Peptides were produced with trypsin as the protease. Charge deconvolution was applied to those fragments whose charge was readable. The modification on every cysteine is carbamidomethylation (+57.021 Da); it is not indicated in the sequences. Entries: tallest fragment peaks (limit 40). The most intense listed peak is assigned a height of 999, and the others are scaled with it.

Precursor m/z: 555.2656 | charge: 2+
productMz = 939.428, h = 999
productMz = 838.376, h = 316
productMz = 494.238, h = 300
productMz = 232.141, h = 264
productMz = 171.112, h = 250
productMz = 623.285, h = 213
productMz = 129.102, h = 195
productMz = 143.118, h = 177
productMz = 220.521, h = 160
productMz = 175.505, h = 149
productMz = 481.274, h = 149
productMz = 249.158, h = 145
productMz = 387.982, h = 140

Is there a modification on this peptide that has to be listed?
Nope.

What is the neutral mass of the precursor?
1108.517 Da, the result of (m/z minus 1.00728) times 2.

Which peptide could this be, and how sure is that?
{"VATSQEFDGR": "99%"}

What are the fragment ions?
a2 143.118, b2 171.112, y2 232.141, y4 494.238, y5 623.285, y7 838.376, y8 939.428